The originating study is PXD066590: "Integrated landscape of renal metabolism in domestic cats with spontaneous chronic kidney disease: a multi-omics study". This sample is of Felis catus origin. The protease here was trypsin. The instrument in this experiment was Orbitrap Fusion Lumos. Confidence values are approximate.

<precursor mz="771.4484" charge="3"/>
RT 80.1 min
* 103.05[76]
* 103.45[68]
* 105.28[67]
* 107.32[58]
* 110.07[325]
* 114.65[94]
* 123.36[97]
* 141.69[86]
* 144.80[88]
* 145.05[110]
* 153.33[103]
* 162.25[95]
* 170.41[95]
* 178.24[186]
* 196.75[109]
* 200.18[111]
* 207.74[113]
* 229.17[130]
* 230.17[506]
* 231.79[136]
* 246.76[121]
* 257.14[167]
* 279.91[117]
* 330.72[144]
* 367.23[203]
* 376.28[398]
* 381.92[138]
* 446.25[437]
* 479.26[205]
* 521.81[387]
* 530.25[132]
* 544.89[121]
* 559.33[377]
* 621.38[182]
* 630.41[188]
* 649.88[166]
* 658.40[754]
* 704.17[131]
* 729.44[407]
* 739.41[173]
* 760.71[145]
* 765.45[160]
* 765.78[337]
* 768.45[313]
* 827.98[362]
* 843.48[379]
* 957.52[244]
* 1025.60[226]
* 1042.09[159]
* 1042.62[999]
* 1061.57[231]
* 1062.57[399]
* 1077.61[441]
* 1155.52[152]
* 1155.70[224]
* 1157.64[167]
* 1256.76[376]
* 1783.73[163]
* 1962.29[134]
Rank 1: [TMT6plex]-SELVANNVTLPVGEQRK[TMT6plex] - confident, 99%
Calculated monoisotopic mass: 2311.3265 Da | Precursor error: -1.4 ppm | Bond coverage: 11 of 16 | Order taken from the database: S1-E2, P11-E14, Q15-R16
Annotation: y1+ (376.28) | y3++ (330.72) | y7+ (1042.62) | y7++ (521.81) | y8+ (1155.70) | y9+ (1256.76) | y13++ (827.98) | b2+ (446.25) | b3+ (559.33) | b4+ (658.40) | b5+ (729.44) | b6+ (843.48) | b7+ (957.52) | b9+ (1157.64) | y7-NH3+ (1025.60) | a4+ (630.41) | p-H2O+++ (765.45) | p-NH3+++ (765.78) | tag ion (230.17)